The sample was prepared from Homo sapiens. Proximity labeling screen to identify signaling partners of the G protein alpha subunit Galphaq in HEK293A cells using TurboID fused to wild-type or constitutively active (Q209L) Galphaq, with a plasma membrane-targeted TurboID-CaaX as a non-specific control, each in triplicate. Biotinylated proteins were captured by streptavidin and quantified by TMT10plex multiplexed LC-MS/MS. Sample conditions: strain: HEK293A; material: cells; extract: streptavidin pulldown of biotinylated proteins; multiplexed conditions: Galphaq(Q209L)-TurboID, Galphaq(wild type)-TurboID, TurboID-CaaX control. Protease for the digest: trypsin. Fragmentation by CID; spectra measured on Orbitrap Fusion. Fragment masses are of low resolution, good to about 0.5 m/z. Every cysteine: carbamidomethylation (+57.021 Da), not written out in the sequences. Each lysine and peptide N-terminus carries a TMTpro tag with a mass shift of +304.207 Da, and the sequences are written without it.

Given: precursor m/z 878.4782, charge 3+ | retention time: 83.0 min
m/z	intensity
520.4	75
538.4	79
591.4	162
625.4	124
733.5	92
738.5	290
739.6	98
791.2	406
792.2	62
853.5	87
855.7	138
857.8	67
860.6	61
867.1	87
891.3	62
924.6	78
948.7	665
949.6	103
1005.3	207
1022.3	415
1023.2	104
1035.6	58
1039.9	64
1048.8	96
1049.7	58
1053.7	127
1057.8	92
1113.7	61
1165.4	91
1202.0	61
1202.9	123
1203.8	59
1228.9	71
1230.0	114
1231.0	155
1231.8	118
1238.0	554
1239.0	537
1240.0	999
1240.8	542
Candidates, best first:
1. SQAPCANKDEADLSSK - very high, 99%
Molecular formula: C92[13C]21H188N24[15N]6O38S; Cleavages seen: 9 of 15; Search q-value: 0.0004; From protein: Transmembrane protein 209 (TMEM209, Q96SK2); Protein positions: 297-312; Species: Homo sapiens; Neutral mass: 2632.413 Da
Fragment annotation:
538.4  y2
591.4  b3
625.4  y3
733.5  b8++
738.5  y4
739.6  y4 isotope
791.2  b9++
853.5  y5
855.7  b10++
891.3  b11++
924.6  y6
948.7  b12++
1005.3  b13++
1022.3  y13++
1035.6  y7-H2O
1048.8  b14++ or y14-H2O++
1053.7  y7
1057.8  y14++